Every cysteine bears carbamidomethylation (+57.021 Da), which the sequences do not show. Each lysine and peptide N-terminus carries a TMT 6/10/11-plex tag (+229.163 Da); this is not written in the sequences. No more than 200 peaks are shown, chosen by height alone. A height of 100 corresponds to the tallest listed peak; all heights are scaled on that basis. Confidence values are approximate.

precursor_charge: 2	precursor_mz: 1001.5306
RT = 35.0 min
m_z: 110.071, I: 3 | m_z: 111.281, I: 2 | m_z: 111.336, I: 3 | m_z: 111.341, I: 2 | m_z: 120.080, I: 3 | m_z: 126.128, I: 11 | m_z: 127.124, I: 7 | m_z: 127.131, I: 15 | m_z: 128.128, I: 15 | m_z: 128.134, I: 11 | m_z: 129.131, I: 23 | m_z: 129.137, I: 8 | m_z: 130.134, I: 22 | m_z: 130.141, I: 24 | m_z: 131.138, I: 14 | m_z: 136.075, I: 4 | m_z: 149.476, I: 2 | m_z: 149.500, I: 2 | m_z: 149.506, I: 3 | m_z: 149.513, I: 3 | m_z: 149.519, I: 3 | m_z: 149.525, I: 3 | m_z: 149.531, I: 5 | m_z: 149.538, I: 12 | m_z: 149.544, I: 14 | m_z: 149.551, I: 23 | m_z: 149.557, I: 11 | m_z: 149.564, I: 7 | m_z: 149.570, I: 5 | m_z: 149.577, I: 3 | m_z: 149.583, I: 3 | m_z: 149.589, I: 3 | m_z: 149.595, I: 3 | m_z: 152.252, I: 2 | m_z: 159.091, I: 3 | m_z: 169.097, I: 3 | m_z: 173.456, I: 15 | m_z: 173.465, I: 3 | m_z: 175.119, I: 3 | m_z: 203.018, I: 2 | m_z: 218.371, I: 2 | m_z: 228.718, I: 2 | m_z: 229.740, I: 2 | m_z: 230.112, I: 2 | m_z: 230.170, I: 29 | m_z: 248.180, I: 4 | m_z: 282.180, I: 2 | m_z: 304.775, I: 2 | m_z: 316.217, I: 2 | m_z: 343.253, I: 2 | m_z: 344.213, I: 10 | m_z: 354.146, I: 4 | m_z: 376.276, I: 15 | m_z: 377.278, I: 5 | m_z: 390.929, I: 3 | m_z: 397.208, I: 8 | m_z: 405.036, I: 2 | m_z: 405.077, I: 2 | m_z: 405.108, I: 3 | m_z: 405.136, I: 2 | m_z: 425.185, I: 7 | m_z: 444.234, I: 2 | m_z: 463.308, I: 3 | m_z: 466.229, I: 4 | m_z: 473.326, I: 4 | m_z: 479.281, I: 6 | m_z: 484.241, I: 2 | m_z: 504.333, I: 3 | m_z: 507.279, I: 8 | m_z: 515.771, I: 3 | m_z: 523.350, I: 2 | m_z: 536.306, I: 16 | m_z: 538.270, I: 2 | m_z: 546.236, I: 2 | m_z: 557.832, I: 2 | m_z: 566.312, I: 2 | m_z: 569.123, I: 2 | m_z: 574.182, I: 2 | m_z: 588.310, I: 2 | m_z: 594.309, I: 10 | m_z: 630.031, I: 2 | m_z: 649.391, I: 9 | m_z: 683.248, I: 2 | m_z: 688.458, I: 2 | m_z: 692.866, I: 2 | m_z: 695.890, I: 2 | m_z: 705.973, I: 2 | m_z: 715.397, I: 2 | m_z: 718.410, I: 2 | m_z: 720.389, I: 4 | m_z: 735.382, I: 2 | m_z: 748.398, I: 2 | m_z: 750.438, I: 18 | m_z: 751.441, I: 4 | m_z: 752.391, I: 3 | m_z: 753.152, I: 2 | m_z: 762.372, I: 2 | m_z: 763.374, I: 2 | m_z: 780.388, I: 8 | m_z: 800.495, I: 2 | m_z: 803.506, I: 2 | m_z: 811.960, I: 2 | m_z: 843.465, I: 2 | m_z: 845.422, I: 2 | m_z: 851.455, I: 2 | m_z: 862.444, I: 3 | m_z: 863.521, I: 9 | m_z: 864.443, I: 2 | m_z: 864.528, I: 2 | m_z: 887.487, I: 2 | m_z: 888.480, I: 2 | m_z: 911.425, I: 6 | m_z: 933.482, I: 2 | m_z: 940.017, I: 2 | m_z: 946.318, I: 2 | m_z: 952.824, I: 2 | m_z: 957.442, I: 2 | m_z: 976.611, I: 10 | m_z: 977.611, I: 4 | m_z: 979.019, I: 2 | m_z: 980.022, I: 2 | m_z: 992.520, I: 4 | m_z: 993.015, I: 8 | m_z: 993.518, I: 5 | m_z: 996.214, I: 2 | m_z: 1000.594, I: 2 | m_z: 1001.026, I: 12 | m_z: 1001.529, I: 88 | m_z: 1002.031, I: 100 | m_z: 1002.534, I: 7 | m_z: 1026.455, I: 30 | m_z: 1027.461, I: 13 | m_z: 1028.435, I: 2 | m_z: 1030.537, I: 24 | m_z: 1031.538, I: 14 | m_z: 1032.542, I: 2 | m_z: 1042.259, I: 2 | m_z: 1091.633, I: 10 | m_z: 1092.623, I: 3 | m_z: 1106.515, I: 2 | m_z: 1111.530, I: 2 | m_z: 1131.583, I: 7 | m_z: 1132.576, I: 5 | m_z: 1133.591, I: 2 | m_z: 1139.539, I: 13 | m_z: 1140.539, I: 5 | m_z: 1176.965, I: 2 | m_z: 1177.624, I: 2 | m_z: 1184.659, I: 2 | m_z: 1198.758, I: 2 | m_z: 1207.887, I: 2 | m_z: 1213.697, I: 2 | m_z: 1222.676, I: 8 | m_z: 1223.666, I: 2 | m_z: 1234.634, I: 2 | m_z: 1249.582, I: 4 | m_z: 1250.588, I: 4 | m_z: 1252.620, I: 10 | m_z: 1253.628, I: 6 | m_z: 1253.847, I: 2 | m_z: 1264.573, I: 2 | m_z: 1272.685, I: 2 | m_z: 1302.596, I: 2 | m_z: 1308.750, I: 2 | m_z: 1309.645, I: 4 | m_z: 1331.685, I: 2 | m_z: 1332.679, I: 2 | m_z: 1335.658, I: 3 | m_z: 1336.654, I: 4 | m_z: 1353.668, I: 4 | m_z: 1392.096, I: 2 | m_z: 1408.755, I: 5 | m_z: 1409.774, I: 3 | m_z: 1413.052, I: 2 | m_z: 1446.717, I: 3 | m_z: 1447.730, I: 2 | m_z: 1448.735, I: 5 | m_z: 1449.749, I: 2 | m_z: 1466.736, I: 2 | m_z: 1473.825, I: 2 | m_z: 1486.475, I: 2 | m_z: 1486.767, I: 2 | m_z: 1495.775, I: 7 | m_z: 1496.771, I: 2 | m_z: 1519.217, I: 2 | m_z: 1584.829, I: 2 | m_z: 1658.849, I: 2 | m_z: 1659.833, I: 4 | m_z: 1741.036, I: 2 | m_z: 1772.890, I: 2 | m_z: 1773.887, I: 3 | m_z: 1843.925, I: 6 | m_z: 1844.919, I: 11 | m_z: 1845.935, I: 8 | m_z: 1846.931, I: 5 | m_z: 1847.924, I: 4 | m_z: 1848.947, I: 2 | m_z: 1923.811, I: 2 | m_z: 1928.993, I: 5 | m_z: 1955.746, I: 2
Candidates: {"NYSWMDIITICK": "99%"}
Precursor mass error: -0.1 ppm
Share of listed intensity explained: 59%
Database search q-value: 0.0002
Taxon: Homo sapiens
Neutral mass: 2001.047 Da
Order taken from the database: none
Ions assigned: 376.276 is y1 | 536.306 is y2 | 649.391 is y3 | 750.438 is y4 | 863.521 is y5 | 976.611 is y6 | 1091.633 is y7 | 1222.676 is y8 | 1408.755 is y9 | 1495.775 is y10 | 748.398 is y10 2+ | 1658.849 is y11 | 344.213 is b1 | 507.279 is b2 | 594.309 is b3 | 780.388 is b4 | 911.425 is b5 | 1026.455 is b6 | 1139.539 is b7 | 1252.620 is b8 | 1353.668 is b9 | 762.372 is b4-H2O | 1335.658 is b9-H2O | 1336.654 is b9-NH3 | 1448.735 is b10-H2O | 316.217 is a1 | 479.281 is a2 | 566.312 is a3 | 752.391 is a4 | 992.520 is precursor-H2O 2+ | 993.015 is precursor-NH3 2+ | 1001.529 is precursor 2+ | 546.236 is WMDI internal | 136.075 is Imm-Y | 159.091 is Imm-W | 230.170 is tag ion | 126.128 is tag reporter | 127.124 is tag reporter | 127.131 is tag reporter | 128.128 is tag reporter | 128.134 is tag reporter | 129.131 is tag reporter | 129.137 is tag reporter | 130.134 is tag reporter | 130.141 is tag reporter | 131.138 is tag reporter | 377.278 is y1 13C | 751.441 is y4 13C | 864.528 is y5 13C | 977.611 is y6 13C | 993.518 is precursor-NH3 2+ 13C | 1002.031 is precursor 2+ 13C | 1002.534 is precursor 2+ 13C2 | 1027.461 is b6 13C | 1140.539 is b7 13C | 1253.628 is b8 13C | 1449.749 is b10-H2O 13C | 1496.771 is y10 13C

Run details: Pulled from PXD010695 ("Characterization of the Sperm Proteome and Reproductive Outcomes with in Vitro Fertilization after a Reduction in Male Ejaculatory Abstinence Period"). The biological material was derived from Homo sapiens. Protein digestion was performed with trypsin. Note that the data were acquired on Orbitrap Fusion with HCD fragmentation.